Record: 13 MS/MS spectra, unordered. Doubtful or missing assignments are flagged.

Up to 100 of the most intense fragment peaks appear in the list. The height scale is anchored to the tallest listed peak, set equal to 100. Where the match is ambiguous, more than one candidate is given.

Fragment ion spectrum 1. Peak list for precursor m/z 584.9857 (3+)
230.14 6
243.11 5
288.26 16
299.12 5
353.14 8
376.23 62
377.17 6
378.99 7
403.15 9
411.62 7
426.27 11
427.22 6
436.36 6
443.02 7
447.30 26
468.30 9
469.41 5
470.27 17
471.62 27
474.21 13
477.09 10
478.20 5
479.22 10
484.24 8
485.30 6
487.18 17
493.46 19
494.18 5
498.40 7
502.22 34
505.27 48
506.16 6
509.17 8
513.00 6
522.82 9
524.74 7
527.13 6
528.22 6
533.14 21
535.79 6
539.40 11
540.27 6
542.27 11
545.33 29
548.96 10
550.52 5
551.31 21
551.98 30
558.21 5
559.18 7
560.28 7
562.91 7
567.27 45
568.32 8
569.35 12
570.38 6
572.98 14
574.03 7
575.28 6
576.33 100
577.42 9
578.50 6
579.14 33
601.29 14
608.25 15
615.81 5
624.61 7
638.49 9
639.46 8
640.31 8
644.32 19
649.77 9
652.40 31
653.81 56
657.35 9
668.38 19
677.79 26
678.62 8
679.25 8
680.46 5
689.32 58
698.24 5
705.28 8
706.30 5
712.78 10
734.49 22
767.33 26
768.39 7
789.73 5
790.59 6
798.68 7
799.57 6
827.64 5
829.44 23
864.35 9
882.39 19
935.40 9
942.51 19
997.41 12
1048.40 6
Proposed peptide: VGELK(tmt)DDDFEK(tmt) [99%]
Modified residues: a TMT 6/10/11-plex tag on K5 and a TMT 6/10/11-plex tag on K11 | Matched intensity: 28% | Order not shown by the fragments: V1-E3
What each peak is:
ion	m/z
y1	376.23
y1 iso1	377.17
b6++	436.36
y2	505.27
y2 iso1	506.16
b8-H2O++	542.27
b8++	551.31
parent-H2O+++	579.14
y3	652.40
y7++	677.79
b10++	689.32
y8++	734.49
y4	767.33
y4 iso1	768.39
y5	882.39
y6	997.41

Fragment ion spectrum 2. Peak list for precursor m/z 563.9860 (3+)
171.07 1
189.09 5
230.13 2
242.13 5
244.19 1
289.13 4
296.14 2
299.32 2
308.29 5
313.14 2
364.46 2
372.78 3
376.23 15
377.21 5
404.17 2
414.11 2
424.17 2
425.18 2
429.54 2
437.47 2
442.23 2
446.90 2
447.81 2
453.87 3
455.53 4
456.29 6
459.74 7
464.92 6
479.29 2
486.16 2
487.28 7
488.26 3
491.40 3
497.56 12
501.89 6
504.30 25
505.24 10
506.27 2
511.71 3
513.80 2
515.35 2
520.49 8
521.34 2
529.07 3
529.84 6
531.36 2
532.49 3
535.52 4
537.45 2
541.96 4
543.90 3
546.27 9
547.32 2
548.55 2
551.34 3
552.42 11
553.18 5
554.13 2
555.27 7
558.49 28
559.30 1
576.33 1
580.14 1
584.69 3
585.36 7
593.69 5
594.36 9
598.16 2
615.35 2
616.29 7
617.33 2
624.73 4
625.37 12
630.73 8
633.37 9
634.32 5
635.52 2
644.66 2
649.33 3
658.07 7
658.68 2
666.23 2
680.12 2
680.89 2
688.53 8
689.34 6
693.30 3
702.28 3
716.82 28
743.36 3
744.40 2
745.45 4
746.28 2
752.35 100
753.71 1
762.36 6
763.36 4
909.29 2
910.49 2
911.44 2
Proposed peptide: EALQEK(tmt)EEQK(tmt) [99%]
Modified residues: a TMT 6/10/11-plex tag on K6 and a TMT 6/10/11-plex tag on K10 | Matched intensity: 17% | Order not shown by the fragments: E1-A2, L3-K6
What each peak is:
ion	m/z
y1	376.23
y1 iso1	377.21
y8+++	497.56
y2	504.30
y2 iso1	505.24
b7-H2O++	520.49
y3	633.37
y4	762.36
y4 iso1	763.36

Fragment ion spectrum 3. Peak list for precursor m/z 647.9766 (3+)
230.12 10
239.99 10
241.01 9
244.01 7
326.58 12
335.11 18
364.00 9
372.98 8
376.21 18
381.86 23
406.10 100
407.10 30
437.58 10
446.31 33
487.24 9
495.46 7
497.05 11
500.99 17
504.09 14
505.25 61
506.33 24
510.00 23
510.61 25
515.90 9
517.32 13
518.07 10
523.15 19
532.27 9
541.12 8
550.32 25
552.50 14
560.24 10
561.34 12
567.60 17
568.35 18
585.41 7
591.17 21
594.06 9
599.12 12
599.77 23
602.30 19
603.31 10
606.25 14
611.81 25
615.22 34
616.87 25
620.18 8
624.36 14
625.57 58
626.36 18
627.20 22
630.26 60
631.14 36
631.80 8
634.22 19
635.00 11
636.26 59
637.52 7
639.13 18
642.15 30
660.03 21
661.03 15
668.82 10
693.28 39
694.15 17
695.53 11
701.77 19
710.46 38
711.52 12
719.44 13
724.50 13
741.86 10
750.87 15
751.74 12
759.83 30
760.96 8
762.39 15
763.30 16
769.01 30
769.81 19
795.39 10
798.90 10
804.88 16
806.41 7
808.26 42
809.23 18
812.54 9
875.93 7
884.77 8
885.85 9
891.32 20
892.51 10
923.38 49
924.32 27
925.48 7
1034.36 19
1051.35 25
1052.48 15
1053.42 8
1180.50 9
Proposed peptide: FK(tmt)EQEQDDSTVAC(cam)R [99%]
Modified residues: a TMT 6/10/11-plex tag on K2 and carbamidomethylation on C13 | Matched intensity: 43% | Order not shown by the fragments: F1-E3, T10-V11, C13-R14
What each peak is:
ion	m/z
y2	335.11
b4++	381.86
y3	406.10
y3 iso1	407.10
b5++	446.31
b2-H2O or y4-H2O	487.24
b2 or y4	505.25
y10++	591.17
y5	606.25
b8++	625.57
b3	634.22
parent-H2O+++	642.15
b9++	668.82
y6	693.28
y6 iso1	694.15
b10-H2O++ or y12-H2O++	710.46
b10++ or y12++	719.44
b11-H2O++	759.83
b4	762.39
b11++	769.01
y7	808.26
y7 iso1	809.23
b5	891.32
b5 iso1	892.51
y8	923.38
y8 iso1	924.32
y9	1051.35
y9 iso1	1052.48
y10	1180.50

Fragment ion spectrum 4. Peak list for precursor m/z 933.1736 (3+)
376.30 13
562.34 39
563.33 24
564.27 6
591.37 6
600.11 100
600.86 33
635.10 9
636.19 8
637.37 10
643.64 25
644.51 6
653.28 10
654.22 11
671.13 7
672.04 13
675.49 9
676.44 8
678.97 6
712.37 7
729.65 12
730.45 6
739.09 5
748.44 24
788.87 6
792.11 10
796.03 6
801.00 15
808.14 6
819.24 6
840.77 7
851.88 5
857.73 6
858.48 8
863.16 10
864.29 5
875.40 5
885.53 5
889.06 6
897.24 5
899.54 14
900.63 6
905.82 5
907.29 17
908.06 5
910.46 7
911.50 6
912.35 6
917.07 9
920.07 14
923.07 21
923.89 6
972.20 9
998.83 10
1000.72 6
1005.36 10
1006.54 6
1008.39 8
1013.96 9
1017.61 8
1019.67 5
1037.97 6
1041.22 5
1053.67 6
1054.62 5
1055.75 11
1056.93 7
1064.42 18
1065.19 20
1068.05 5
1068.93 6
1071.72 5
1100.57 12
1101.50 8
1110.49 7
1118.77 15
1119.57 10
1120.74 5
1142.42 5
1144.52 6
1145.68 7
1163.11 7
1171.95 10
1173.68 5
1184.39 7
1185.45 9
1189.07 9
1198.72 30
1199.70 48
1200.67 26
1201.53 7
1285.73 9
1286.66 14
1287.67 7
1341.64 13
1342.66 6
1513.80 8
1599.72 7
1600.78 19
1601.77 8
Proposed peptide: AGQTVTIWAANAGVTASPPTDLIWK(tmt) [99%]
Modified residues: a TMT 6/10/11-plex tag on K25 | Matched intensity: 27% | Order not shown by the fragments: A1-I7, W8-V14, T15-A16, P18-L22
What each peak is:
ion	m/z
y1	376.30
y2	562.34
y8++	600.11
y9++	643.64
b7-H2O	653.28
y3	675.49
y11++	729.65
y5-H2O	885.53
b9-H2O	910.46
y18++	1064.42
b23++	1118.77
y8	1198.72
y9	1285.73
b17	1599.72

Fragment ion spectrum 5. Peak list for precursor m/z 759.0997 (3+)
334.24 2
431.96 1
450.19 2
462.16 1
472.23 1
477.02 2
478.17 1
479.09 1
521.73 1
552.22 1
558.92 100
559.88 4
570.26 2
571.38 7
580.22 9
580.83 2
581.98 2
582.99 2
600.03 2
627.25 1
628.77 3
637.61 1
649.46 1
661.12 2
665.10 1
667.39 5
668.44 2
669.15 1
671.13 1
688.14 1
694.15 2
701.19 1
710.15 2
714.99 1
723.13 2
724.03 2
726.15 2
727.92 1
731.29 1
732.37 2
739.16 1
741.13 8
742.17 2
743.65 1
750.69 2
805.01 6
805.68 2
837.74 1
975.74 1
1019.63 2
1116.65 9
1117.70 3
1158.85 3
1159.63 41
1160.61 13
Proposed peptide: NK(tmt)PGPYSSVPPPSAPPPK(tmt) [90%]
Modified residues: a TMT 6/10/11-plex tag on K2 and a TMT 6/10/11-plex tag on K18 | Matched intensity: 72% | Order not shown by the fragments: N1-V9, S13-A14, P16-K18
What each peak is:
ion	m/z
y9++	558.92
y3	570.26
b9-H2O++	571.38
b9++	580.22
b10++	628.77
y4	667.39
b12++	726.15
b14++	805.01
y9	1116.65
y9 iso1	1117.70
b9	1159.63
b9 iso1	1160.61

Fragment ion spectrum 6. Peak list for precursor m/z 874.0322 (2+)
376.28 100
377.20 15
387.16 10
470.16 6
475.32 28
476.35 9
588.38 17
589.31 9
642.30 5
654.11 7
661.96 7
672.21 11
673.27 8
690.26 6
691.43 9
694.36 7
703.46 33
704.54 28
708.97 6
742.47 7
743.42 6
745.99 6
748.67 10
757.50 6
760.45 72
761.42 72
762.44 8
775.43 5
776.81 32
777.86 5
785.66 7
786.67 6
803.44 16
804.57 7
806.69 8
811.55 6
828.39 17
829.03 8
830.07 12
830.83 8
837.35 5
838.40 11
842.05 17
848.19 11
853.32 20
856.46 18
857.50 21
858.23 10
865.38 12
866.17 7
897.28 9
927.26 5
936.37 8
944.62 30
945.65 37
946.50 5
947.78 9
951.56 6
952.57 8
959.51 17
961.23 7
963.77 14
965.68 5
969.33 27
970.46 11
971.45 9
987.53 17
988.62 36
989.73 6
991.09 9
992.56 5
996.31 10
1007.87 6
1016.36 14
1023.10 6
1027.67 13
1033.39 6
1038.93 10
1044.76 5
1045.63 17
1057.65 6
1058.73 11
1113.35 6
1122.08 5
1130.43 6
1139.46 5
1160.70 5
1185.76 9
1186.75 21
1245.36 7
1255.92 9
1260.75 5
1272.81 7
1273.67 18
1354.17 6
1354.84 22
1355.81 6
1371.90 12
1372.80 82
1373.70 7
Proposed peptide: LTSFIGAIAIGDLVK(tmt) [99%]
Modified residues: a TMT 6/10/11-plex tag on K15 | Matched intensity: 30% | Order not shown by the fragments: L1-I5, G6-A7, A9-I10
What each peak is:
ion	m/z
y1	376.28
y1 iso1	377.20
y2	475.32
y2 iso1	476.35
y3	588.38
b7	690.26
y4	703.46
y5-H2O	742.47
y5	760.45
a8	775.43
b8	803.44
b8 iso1	804.57
b9-H2O	856.46
y7	944.62
b10	987.53
y8	1057.65
y10	1185.76
b13	1272.81
b14	1371.90

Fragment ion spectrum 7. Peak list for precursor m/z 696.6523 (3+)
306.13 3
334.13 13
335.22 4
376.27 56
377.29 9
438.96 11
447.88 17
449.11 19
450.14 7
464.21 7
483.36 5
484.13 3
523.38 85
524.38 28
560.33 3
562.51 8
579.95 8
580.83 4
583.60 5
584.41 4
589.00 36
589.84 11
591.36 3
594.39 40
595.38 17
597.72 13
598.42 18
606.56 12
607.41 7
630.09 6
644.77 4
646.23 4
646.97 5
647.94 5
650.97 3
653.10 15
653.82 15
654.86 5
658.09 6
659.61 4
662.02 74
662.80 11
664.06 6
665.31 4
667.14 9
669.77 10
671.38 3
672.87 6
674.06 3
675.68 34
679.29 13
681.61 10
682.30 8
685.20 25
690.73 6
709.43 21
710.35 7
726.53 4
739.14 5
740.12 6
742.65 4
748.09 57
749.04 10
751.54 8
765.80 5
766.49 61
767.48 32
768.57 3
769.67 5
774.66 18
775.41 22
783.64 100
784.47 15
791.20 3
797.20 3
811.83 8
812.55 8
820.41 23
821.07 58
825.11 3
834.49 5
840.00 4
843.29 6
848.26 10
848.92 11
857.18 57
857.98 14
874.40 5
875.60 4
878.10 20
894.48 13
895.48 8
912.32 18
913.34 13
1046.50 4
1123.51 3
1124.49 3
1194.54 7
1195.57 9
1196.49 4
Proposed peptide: M(ox)WDPHNDPNAQGDAFK(tmt) [99%]
Modified residues: oxidation on M1 and a TMT 6/10/11-plex tag on K16 | Matched intensity: 59% | Order not shown by the fragments: M1-W2, P4-D7, P8-N9
What each peak is:
ion	m/z
a2	306.13
b2	334.13
y1	376.27
y1 iso1	377.29
y6++ or b7-H2O++	447.88
b3	449.11
b3 iso1	450.14
y2	523.38
y2 iso1	524.38
y9++	589.00
y3	594.39
y3 iso1	595.38
b10++	597.72
b11++	662.02
y4	709.43
y4 iso1	710.35
b13++	748.09
y5	766.49
y5 iso1	767.48
b14++	783.64
y13++	820.41
b15++	857.18
y14++	878.10
y6	894.48
y6 iso1	895.48
b7	912.32
b7 iso1	913.34
b9	1123.51
b10	1194.54

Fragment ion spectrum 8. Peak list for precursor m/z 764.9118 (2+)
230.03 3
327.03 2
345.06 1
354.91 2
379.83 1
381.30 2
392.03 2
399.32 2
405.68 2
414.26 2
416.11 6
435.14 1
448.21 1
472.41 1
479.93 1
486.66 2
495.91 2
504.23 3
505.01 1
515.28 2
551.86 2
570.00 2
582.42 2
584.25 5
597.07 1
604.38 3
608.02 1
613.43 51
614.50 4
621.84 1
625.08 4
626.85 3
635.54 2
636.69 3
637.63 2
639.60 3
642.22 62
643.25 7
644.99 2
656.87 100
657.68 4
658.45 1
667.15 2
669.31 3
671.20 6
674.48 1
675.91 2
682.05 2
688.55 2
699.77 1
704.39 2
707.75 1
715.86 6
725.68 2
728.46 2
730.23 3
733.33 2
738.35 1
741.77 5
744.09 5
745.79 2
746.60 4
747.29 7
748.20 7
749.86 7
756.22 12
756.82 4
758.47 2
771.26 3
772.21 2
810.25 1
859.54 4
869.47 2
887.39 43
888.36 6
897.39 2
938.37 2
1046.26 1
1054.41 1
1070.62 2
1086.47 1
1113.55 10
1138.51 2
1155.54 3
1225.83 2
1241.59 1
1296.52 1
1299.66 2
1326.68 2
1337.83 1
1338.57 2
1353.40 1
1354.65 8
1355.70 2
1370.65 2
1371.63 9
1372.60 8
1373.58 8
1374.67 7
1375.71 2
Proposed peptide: SESPK(tmt)EPEQLR [99%]
Modified residues: a TMT 6/10/11-plex tag on K5 | Matched intensity: 56% | Order not shown by the fragments: S1-E2, P4-K5, P7-E8, Q9-L10
What each peak is:
ion	m/z
y3	416.11
y8++	613.43
y5	642.22
y5 iso1	643.25
y9++	656.87
b5	758.47
y6	771.26
y6 iso1	772.21
b6	887.39
b6 iso1	888.36
b8	1113.55
y8	1225.83
b10	1354.65
b10 iso1	1355.70

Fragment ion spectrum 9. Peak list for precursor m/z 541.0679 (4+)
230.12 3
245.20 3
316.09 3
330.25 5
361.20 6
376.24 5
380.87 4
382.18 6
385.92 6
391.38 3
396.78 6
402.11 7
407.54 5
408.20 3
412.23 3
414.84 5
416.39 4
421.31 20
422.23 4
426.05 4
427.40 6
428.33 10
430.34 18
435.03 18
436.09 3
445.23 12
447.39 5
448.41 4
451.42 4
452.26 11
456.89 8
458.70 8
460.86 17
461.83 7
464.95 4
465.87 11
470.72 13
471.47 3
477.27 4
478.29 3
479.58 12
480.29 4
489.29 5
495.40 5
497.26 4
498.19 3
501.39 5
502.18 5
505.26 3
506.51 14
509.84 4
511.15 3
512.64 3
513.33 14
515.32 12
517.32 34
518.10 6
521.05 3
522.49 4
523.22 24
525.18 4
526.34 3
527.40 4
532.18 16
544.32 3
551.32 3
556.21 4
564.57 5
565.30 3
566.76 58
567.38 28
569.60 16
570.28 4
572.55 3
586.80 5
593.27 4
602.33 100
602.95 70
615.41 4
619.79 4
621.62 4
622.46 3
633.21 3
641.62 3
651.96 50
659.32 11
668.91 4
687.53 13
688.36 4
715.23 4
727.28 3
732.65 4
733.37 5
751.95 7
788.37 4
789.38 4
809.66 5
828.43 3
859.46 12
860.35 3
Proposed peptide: SK(tmt)VDEAVAVLQAHHAK(tmt) [99%]
Modified residues: a TMT 6/10/11-plex tag on K2 and a TMT 6/10/11-plex tag on K16 | Matched intensity: 43% | Order not shown by the fragments: S1-K2, Q11-A15
What each peak is:
ion	m/z
y1	376.24
b6++ or y2-NH3	430.34
y10+++	435.03
b2	445.23
y11+++	458.70
y6++	460.86
b7++	479.58
b8-H2O++	506.51
b8++	515.32
y7++	517.32
b3	544.32
y8++	566.76
y9++	602.33
y10++	651.96
b4	659.32
y11++	687.53
b5	788.37
b6	859.46
b6 iso1	860.35

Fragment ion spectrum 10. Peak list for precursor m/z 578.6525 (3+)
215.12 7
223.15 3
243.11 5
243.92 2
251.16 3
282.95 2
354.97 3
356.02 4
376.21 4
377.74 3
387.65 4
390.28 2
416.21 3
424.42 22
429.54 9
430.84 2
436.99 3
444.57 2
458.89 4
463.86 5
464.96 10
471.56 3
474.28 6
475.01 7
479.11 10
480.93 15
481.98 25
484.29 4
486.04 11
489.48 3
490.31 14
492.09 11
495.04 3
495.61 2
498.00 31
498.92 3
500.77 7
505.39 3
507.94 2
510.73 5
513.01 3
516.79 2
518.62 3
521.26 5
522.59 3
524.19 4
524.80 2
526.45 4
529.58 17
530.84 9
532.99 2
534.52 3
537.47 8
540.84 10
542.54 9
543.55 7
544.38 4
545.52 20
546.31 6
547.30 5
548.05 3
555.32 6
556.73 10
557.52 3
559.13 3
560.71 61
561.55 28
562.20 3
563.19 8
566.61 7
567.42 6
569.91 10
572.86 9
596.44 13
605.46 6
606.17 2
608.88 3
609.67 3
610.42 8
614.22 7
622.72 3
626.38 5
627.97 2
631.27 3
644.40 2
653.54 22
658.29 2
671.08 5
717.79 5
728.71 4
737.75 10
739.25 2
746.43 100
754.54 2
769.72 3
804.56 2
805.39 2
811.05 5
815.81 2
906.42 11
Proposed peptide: LEGENTQDK(tmt)NK(tmt) [99%]
Modified residues: a TMT 6/10/11-plex tag on K9 and a TMT 6/10/11-plex tag on K11 | Matched intensity: 32% | Order not shown by the fragments: L1-E2, T6-Q7
What each peak is:
ion	m/z
b2	243.11
y1	376.21
y3++	424.42
y8+++	479.11
y4++	481.98
y2	490.31
y9+++	498.00
parent-H2O+++	572.86
y6++	596.44
y7++	653.54
y9++	746.43

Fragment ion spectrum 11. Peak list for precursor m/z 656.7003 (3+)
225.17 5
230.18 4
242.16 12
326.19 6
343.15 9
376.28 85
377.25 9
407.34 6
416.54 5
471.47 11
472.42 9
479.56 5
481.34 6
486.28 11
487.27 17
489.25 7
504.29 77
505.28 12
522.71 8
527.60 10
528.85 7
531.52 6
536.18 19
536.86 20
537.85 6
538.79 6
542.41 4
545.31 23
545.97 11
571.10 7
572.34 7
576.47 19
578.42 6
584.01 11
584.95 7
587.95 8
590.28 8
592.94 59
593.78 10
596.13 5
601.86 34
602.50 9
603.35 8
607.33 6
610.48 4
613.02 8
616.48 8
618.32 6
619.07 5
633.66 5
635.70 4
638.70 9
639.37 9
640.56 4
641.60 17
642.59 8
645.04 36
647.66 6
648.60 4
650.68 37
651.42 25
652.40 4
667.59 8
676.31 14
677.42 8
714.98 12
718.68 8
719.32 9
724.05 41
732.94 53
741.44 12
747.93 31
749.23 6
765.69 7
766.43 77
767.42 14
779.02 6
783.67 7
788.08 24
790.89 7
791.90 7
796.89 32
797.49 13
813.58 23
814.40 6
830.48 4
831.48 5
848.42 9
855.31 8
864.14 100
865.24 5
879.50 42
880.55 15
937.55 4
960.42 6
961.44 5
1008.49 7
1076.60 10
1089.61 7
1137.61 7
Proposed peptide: LQTMK(tmt)EELDFQK(tmt) [99%]
Modified residues: a TMT 6/10/11-plex tag on K5 and a TMT 6/10/11-plex tag on K12 | Matched intensity: 62% | Order not shown by the fragments: L1-Q2
What each peak is:
ion	m/z
b2-NH3	225.17
b2	242.16
b3	343.15
y1	376.28
y1 iso1	377.25
y2-H2O	486.28
y2-NH3	487.27
y2	504.29
y2 iso1	505.28
b7++	545.31
y10+++	576.47
b8-H2O++	592.94
b8++	601.86
parent-H2O+++	650.68
y3	651.42
y3 iso1	652.40
b10-H2O++	724.05
b10++	732.94
y8++	747.93
y4	766.43
y4 iso1	767.42
b11-H2O++	788.08
b11++	796.89
y9++ or b5-H2O	813.58
b5	831.48
y10++	864.14
y5	879.50
y5 iso1	880.55
y6	1008.49
b7	1089.61
y7	1137.61

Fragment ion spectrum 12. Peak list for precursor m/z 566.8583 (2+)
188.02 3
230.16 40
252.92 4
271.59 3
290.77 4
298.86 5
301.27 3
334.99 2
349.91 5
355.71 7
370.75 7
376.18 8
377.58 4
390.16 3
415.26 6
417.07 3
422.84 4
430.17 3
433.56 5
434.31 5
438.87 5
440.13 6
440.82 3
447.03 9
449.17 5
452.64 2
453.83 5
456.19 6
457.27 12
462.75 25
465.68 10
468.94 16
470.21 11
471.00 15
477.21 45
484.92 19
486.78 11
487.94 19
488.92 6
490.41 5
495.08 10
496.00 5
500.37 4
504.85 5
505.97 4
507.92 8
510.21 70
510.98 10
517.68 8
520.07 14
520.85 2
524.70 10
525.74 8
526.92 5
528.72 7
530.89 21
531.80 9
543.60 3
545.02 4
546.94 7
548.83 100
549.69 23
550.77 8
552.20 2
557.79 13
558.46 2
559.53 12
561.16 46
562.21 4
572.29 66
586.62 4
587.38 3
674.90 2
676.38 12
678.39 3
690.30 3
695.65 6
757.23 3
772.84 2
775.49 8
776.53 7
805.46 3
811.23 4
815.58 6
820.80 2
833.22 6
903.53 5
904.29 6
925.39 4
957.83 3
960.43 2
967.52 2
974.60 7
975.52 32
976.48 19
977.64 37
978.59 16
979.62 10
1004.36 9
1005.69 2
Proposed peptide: K(tmt)VDAGGK(tmt) [80%]; or another sequence or form [20%]
What each peak is:
ion	m/z
y1	376.18
y2-H2O	415.26
b2	457.27
y3	490.41
parent-H2O++	557.79
y4	561.16
y4 iso1	562.21
b3	572.29
y5	676.38
y6	775.49

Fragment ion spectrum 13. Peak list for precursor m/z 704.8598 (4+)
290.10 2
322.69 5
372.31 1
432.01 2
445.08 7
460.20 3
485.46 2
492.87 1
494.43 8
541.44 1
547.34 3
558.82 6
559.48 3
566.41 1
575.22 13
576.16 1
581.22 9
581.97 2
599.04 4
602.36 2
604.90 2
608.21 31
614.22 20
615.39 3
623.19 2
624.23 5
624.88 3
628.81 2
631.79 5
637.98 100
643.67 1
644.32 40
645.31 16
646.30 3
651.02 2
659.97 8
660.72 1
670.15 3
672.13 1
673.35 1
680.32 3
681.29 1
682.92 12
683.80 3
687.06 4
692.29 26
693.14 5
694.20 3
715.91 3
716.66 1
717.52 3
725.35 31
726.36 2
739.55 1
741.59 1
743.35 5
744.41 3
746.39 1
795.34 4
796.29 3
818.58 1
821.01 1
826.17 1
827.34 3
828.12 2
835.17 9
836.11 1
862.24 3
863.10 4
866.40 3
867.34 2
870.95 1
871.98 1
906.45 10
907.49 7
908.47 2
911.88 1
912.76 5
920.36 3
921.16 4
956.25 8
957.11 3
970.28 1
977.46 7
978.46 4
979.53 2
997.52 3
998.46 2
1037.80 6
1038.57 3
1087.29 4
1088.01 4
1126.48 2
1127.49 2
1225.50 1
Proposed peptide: K(tmt)THIQDNHDGTYTVAYVPDVTGR [90%]; or (tmt)-KTHIQDNHDGTYTVAYVPDVTGR [5%]
The site of the modification is ambiguous.
Modified residues: a TMT 6/10/11-plex tag on K1 | Matched intensity: 59% | Order not shown by the fragments: K1-D9, G10-T13, D19-R23
What each peak is, assuming the first:
ion	m/z
y5	547.34
b13+++	581.22
b14-H2O+++	608.21
b14+++	614.22
b15+++	637.98
y6	644.32
y6 iso1	645.31
b9++	659.97
b16+++ or b4-NH3	692.29
b17+++ or y7-H2O	725.35
y7	743.35
y7 iso1	744.41
y8	906.45
y8 iso1	907.49
b15++	956.25
y9	977.46
y9 iso1	978.46

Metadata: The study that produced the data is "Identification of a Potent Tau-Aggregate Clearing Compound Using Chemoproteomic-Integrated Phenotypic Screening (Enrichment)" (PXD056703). Origin (species): Homo sapiens. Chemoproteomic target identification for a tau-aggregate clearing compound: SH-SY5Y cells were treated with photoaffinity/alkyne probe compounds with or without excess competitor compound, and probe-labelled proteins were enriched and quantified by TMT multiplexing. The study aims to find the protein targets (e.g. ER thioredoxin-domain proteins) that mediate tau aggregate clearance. Sample conditions: strain: SH-SY5Y; material: cell lysate; extract: streptavidin enrichment of probe-labelled proteins. Protein cleavage by trypsin. The measurements used Orbitrap Fusion Lumos as the mass spectrometer and CID for fragmentation. Low-resolution MS/MS; allow 0.5 m/z on fragment masses.